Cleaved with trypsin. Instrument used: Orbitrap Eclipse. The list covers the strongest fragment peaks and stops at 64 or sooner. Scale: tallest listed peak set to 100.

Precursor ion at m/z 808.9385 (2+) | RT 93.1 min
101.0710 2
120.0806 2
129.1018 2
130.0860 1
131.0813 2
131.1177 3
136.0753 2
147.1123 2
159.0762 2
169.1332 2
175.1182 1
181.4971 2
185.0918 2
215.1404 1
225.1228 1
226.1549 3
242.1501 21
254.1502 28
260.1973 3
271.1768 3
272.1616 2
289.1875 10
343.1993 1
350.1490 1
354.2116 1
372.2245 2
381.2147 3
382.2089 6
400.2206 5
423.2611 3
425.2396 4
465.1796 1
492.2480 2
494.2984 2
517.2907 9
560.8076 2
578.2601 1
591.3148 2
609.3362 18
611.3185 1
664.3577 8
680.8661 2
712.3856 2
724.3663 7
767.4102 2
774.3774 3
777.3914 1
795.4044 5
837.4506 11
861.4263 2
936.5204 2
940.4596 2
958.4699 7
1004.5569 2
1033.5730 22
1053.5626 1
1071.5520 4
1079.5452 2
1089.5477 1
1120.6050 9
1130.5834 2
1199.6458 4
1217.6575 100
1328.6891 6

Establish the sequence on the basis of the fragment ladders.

The neutral mass is 1615.862 Da for the 2+ precursor at m/z 808.9385.

Series: y; read from: C-terminus; start: water plus a proton (19.018):
y1 147.1123: +128.0945 = K
y2 260.1973: +113.0850 = L/I
y3 423.2611: +163.0638 = Y
y4 609.3362: +186.0751 = W
y5 724.3663: +115.0301 = D
y6 837.4506: +113.0843 = L/I
y7 936.5204: +99.0698 = V
y8 1033.5730: +97.0526 = P
y9 1120.6050: +87.0320 = S
y10 1217.6575: +97.0525 = P
From the final y ion to the whole peptide (MH+): 399.21 = a gap, left open

Beginning at a proton (1.007), read the b ions from the N-terminus:
b2 159.0762: +158.0689 = a gap that could be A + S, or G + T
b3 272.1616: +113.0854 = L/I
b4 400.2206: +128.0590 = Q

Putting the steps together: <158.0689>LQPSPVLDWYLK. This is not a full sequence. Read L as L or I.

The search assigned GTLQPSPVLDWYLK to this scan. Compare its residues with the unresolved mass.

GT accounts for the 158.0689 gap (calc. 158.069).
The peptide's calculated mass is 1615.861 Da.

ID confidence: 99%
Peak identities:
| m/z | ion |
|---|---|
| 1217.6575 | y10 |
| 254.1502 | b3-H2O |
| 1033.5730 | y8 |
| 242.1501 | internal-LQ |
| 609.3362 | y4 |
| 837.4506 | y6 |
| 1120.6050 | y9 |
| 517.2907 | y8²⁺ |
| 664.3577 | y11-H2O²⁺ |
| 724.3663 | y5 |
| 1328.6891 | y11-NH3 |
| 382.2089 | b4-H2O |
| 400.2206 | b4 |
| 425.2396 | internal-PVLD |
| 1199.6458 | y10-H2O |
| 260.1973 | y2 |
| 381.2147 | internal-PSPV |
| 423.2611 | y3 |
| 147.1123 | y1 |
| 136.0753 | Y immonium |
| 129.1018 | y1-H2O |
| 185.0918 | internal-PS |
| 936.5204 | y7 |
| 494.2984 | internal-PSPVL |
| 272.1616 | b3 |
| 372.2245 | a4 |
| 560.8076 | y9²⁺ |
| 159.0762 | b2 |
| 131.0813 | a2 |
| 101.0710 | Q immonium |
| 578.2601 | internal-LDWY |
| 215.1404 | internal-TL |
| 350.1490 | internal-WY |
| 611.3185 | internal-PVLDW |
| 465.1796 | internal-DWY |
| 343.1993 | internal-TLQ |
| 130.0860 | y1-NH3 |